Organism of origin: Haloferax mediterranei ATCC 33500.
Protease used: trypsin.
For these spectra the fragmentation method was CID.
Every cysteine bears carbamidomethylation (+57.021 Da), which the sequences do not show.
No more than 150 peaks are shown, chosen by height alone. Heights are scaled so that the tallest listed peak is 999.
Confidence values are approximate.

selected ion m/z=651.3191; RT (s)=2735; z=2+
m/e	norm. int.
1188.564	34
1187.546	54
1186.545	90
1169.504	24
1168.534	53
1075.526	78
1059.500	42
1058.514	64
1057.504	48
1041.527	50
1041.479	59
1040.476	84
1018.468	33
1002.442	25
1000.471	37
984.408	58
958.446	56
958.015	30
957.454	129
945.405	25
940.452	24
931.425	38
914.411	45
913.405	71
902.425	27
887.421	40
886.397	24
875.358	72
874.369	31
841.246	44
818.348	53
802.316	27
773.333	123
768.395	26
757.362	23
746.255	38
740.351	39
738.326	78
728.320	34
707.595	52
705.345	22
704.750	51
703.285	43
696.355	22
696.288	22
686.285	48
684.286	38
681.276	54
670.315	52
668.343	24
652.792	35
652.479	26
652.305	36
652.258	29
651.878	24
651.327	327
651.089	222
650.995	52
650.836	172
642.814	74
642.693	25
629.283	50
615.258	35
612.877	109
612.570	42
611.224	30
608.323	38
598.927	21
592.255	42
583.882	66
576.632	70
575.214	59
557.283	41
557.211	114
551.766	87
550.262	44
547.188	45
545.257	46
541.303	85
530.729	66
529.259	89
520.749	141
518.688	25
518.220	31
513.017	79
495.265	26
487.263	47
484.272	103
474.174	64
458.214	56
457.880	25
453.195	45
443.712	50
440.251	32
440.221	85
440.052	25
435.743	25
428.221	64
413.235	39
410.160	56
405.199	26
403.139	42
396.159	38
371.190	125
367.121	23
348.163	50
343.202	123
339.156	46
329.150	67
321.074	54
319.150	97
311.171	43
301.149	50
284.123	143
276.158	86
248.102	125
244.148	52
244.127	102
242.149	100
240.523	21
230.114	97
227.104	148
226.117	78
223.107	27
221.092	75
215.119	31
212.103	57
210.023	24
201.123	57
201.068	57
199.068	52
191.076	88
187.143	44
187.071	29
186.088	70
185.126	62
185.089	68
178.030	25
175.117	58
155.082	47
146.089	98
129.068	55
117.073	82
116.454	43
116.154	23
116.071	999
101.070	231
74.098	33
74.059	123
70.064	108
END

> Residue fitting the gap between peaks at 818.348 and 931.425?
The peaks are 113.077 apart, matching leucine or isoleucine (L/I) with residue mass 113.084.

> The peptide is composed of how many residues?
Number of residues: 13.

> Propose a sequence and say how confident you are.
  ALGEIGSEEATQP, probability 99%

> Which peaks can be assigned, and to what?
70.064 imm. P; 74.059 imm. T; 101.070 imm. Q; 116.071 y1; 117.073 y1 isotope; 185.126 b2; 226.117 y2-H2O; 227.104 y2-NH3; 242.149 b3; 244.127 y2; 301.149 internal ATQ; 371.190 b4; 413.235 internal LGEI; 484.272 b5; 541.303 b6; 545.257 y5; 642.814 prec-NH3++; 757.362 b8; 818.348 y8; 886.397 b9; 913.405 y9-H2O; 914.411 y9-H2O isotope; 931.425 y9; 957.454 b10; 1040.476 b11-H2O; 1041.479 b11-H2O isotope; 1058.514 b11; 1168.534 b12-H2O; 1169.504 b12-NH3; 1186.545 b12; 1187.546 b12 isotope

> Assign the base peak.
The ion y1 accounts for m/z 116.071: the last residue (P), charge 1+.